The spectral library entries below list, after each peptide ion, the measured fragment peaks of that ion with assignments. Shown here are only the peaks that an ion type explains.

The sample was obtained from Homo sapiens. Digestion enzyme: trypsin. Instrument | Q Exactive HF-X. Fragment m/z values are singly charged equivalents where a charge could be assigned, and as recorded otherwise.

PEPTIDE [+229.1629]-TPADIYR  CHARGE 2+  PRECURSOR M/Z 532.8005
112.087;8 (immonium R-NH3)
136.076;44 (immonium Y)
141.103;4 (internal PA-CO)
157.109;2 (y1-H2O)
158.093;17 (y1-NH3)
169.098;6 (internal PA)
175.119;67 (y1)
201.124;3 (internal DI-CO)
229.119;2 (internal DI)
230.171;100 (tag ion)
284.125;39 (internal PAD)
303.224;25 (a1)
321.157;20 (y2-NH3)
331.219;36 (b1)
338.183;8 (y2)
397.209;10 (internal PADI)
434.241;3 (y3-NH3)
451.267;56 (y3)
471.314;2 (a3)
499.309;7 (b3)
549.269;2 (y4-NH3)
560.274;2 (internal PADIY)
566.295;3 (y4)
596.327;3 (b4-H2O)
614.336;78 (b4)
637.331;4 (y5)
699.427;2 (a5)
717.359;5 (y6-NH3)
727.421;10 (b5)
734.385;24 (y6)
1064.596;30 (p)
Probability correct: 99%

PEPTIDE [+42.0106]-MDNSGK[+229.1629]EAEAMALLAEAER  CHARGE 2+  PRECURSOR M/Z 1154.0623
102.055;2 (immonium E)
104.053;3 (immonium M)
112.087;3 (immonium R-NH3)
146.064;2 (a1)
157.109;1 (y1-H2O)
158.093;6 (y1-NH3)
173.093;2 (internal EA-CO)
174.059;4 (b1)
175.120;38 (y1)
185.129;2 (internal AL)
201.088;7 (internal EA)
202.083;2 (internal NS)
203.086;2 (internal AM)
230.078;4 (internal DN)
230.171;47 (tag ion)
272.125;3 (internal AEA)
287.136;3 (y2-NH3)
289.086;2 (b2)
298.213;1 (internal ALL)
304.163;3 (y2)
314.172;2 (internal LAE)
330.130;1 (internal EAE)
358.173;5 (y3-NH3)
375.200;20 (y3)
385.209;1 (internal LAEA)
403.129;2 (b3)
490.161;2 (b4)
504.243;4 (y4)
558.252;1 (y5-NH3)
575.280;8 (y5)
608.281;2 (b9-H2O²⁺)
643.800;2 (b10-H2O²⁺)
688.365;7 (y6)
801.449;5 (y7)
872.485;6 (y8)
876.448;6 (a6)
904.443;10 (b6)
1003.528;5 (y9)
1005.491;4 (a7)
1033.485;15 (b7)
1074.565;13 (y10)
1076.528;2 (a8)
1087.496;1 (b8-NH3)
1104.521;10 (b8)
1203.609;6 (y11)
1205.570;2 (a9)
1216.544;3 (b9-NH3)
1233.565;18 (b9)
1274.644;16 (y12)
1287.577;3 (b10-NH3)
1304.603;21 (b10)
1385.674;1 (y13-H2O)
1403.688;10 (y13)
1435.643;8 (b11)
1506.682;10 (b12)
1619.766;5 (b13)
1732.848;3 (b14)
1760.948;7 (y14)
1817.969;11 (y15)
1905.002;8 (y16)
1932.932;2 (b16)
2002.019;4 (y17-NH3)
2019.045;27 (y17)
2307.124;100 (p)
Probability correct: 99%

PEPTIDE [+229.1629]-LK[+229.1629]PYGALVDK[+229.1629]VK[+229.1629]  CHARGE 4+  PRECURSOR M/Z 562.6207
136.076;2 (immonium Y)
230.171;100 (tag ion)
315.260;16 (a1)
318.146;2 (internal PYG)
343.255;30 (b1)
376.277;24 (y1)
389.183;3 (internal PYGA)
475.346;10 (y2)
502.268;2 (internal PYGAL)
671.429;3 (internal VDK[+229.1629]V)
672.519;24 (a2)
700.515;25 (b2)
797.573;2 (b3)
832.604;38 (y3)
932.637;10 (a4)
947.633;5 (y4)
960.632;5 (b4)
1017.653;13 (b5)
1046.700;4 (y5)
1060.695;10 (a6)
1088.690;20 (b6)
1159.785;3 (y6)
1201.774;17 (b7)
1230.821;3 (y7)
1287.845;9 (y8)
1300.844;4 (b8)
1415.871;13 (b9)
1547.962;23 (y10)
1773.130;4 (b10)
Probability correct: 99%

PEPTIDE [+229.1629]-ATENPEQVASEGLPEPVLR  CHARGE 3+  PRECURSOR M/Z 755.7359
101.071;18 (immonium Q)
102.055;6 (immonium E)
158.093;8 (y1-NH3)
175.119;38 (y1)
230.171;53 (tag ion)
271.177;6 (y2-NH3)
274.104;8 (internal SEG)
288.204;4 (y2)
301.208;4 (b1)
310.214;5 (internal PVL)
337.154;7 (internal PEQ-H2O)
355.162;23 (internal PEQ)
402.256;4 (b2)
423.225;6 (internal PEPV)
467.299;11 (y4-NH3)
484.326;35 (y4)
531.299;18 (b3)
617.347;6 (a4)
628.315;4 (b4-NH3)
645.343;100 (b4)
710.422;56 (y6)
742.395;10 (b5)
823.507;4 (y7)
843.443;8 (a6)
854.411;13 (b6-NH3)
871.438;49 (b6)
880.528;22 (y8)
982.472;6 (b7-NH3)
999.497;28 (b7)
1096.602;19 (y10)
1098.567;7 (b8)
1167.641;13 (y11)
1266.709;5 (y12)
Probability correct: 99%

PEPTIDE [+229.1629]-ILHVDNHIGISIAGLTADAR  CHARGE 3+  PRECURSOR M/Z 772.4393
110.072;100 (immonium H)
112.087;3 (immonium R-NH3)
158.093;6 (y1-NH3)
171.113;3 (internal IG)
173.129;2 (internal IS-CO)
175.120;21 (y1)
187.072;2 (internal AD)
201.124;3 (internal IS)
223.156;7 (internal LH-CO)
224.115;9 (internal NH-CO)
229.130;6 (y2-NH3)
230.171;72 (tag ion)
242.151;3 (internal IAG)
246.157;75 (y2)
251.151;7 (internal LH)
252.110;7 (internal NH)
315.260;10 (a1)
343.255;21 (b1)
361.184;3 (y3)
367.137;3 (internal DNH)
456.340;19 (b2)
520.797;4 (b7-H2O²⁺)
565.404;6 (a3)
593.399;31 (b3)
692.468;10 (b4)
703.375;6 (y7)
774.413;10 (y8)
807.495;35 (b5)
887.498;5 (y9)
893.544;8 (a6)
904.510;2 (b6-NH3)
921.539;41 (b6)
974.531;15 (y10)
1030.603;54 (a7)
1041.572;9 (b7-NH3)
1058.598;35 (b7)
1087.616;4 (y11)
1143.685;6 (a8)
1144.636;32 (y12)
1171.683;5 (b8)
1211.679;3 (b9-NH3)
1228.706;10 (b9)
1257.718;8 (y13)
1410.812;5 (b11-H2O)
2315.323;3 (p)
Probability correct: 99%

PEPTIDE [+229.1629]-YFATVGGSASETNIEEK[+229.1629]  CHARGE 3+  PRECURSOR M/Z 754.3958
102.055;19 (immonium E)
120.081;26 (immonium F)
136.076;19 (immonium Y)
141.066;3 (internal SA-H2O)
157.098;3 (internal VG)
159.077;7 (internal SA)
173.129;3 (internal TV-CO)
183.113;3 (internal TV-H2O)
184.072;10 (internal GGS-H2O)
189.087;5 (internal SE-CO)
198.088;5 (internal TN-H2O)
199.072;9 (internal SE-H2O)
200.140;6 (internal NI-CO)
201.124;3 (internal TV)
202.083;4 (internal GGS)
213.088;10 (internal ET-H2O)
214.119;3 (internal VGG)
215.140;3 (internal IE-CO)
216.099;12 (internal TN)
217.083;9 (internal SE)
228.135;5 (internal NI)
230.171;100 (tag ion)
231.099;3 (internal ET)
243.135;3 (internal IE)
300.120;7 (internal SET-H2O)
318.131;4 (internal SET)
329.183;3 (internal TNI)
365.240;4 (a1)
376.277;65 (y1)
393.235;15 (b1)
487.310;9 (y2-H2O)
505.320;48 (y2)
512.309;3 (a2)
540.304;17 (b2)
611.341;28 (b3)
616.352;12 (y3-H2O)
634.363;92 (y3)
694.379;39 (b4-H2O)
712.389;72 (b4)
747.448;22 (y4)
783.460;4 (a5)
793.447;32 (b5-H2O)
811.459;37 (b5)
844.465;4 (y5-NH3)
850.466;3 (b6-H2O)
861.491;17 (y5)
868.479;39 (b6)
925.500;32 (b7)
962.539;13 (y6)
984.537;5 (a8)
994.523;12 (b8-H2O)
1012.533;20 (b8)
1065.559;6 (b9-H2O)
1083.571;11 (b9)
1091.578;3 (y7)
1152.591;5 (b10-H2O)
1170.600;5 (b10)
1178.614;6 (y8)
Probability correct: 99%